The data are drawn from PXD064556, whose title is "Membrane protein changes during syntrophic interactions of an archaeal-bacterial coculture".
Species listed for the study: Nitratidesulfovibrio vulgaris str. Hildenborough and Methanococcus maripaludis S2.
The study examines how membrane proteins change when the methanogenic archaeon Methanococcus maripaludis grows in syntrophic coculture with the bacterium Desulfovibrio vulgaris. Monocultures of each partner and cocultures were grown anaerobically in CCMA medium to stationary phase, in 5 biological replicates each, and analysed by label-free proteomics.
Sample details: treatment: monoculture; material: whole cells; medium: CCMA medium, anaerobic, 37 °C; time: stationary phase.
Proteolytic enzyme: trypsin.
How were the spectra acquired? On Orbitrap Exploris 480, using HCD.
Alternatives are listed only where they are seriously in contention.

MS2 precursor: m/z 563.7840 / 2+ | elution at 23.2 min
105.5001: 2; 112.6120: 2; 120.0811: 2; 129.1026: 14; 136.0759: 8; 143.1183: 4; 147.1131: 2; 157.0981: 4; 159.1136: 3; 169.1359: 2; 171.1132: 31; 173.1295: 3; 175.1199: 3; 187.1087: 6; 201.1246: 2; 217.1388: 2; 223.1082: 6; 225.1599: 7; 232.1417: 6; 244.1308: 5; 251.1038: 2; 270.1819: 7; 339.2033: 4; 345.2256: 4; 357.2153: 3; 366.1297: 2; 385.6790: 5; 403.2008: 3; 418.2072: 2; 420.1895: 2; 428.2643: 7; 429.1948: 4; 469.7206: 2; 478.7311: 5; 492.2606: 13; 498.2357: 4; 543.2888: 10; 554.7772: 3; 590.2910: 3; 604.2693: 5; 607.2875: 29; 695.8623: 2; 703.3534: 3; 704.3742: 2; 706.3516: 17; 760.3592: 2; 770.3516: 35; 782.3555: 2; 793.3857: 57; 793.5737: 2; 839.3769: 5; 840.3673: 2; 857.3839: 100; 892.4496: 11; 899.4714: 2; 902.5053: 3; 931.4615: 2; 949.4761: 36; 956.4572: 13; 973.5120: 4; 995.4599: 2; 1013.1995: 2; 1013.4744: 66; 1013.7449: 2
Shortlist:
#1 IGVSYDM[+15.9949]LGR, firm, 99%
Modified residues: oxidation on M7
Elemental formula: C48H79N13O16S
Precursor mass error: +4.1 ppm
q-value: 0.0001
Species: Methanococcus maripaludis
Residues whose order the peaks leave open: none
Labelled peaks:
105.5001: 2 unassigned; 112.6120: 2 unassigned; 120.0811: 2 unassigned; 129.1026: 14 internal-GV-CO; 136.0759: 8 Y immonium; 143.1183: 4 a2; 147.1131: 2 unassigned; 157.0981: 4 internal-GV; 159.1136: 3 internal-VS-CO; 169.1359: 2 unassigned; 171.1132: 31 b2; 173.1295: 3 unassigned; 175.1199: 3 y1; 187.1087: 6 internal-VS; 201.1246: 2 unassigned; 217.1388: 2 unassigned; 223.1082: 6 internal-SY-CO; 225.1599: 7 unassigned; 232.1417: 6 y2; 244.1308: 5 internal-GVS; 251.1038: 2 internal-SY; 270.1819: 7 b3; 339.2033: 4 b4-H2O; 345.2256: 4 y3; 357.2153: 3 b4; 366.1297: 2 internal-SYD; 385.6790: 5 y6++; 403.2008: 3 unassigned; 418.2072: 2 unassigned; 420.1895: 2 y7-H2O++; 428.2643: 7 y4-CH4SO; 429.1948: 4 y7++; 469.7206: 2 y8-H2O++; 478.7311: 5 y8++; 492.2606: 13 y4; 498.2357: 4 y9-H2O++; 543.2888: 10 y5-CH4SO; 554.7772: 3 p-H2O++; 590.2910: 3 unassigned; 604.2693: 5 unassigned; 607.2875: 29 y5; 695.8623: 2 unassigned; 703.3534: 3 unassigned; 704.3742: 2 unassigned; 706.3516: 17 y6-CH4SO; 760.3592: 2 unassigned; 770.3516: 35 y6; 782.3555: 2 unassigned; 793.3857: 57 y7-CH4SO; 793.5737: 2 unassigned; 839.3769: 5 y7-H2O; 840.3673: 2 unassigned; 857.3839: 100 y7; 892.4496: 11 y8-CH4SO; 899.4714: 2 unassigned; 902.5053: 3 unassigned; 931.4615: 2 unassigned; 949.4761: 36 y9-CH4SO; 956.4572: 13 y8; 973.5120: 4 unassigned; 995.4599: 2 y9-H2O; 1013.1995: 2 unassigned; 1013.4744: 66 y9; 1013.7449: 2 unassigned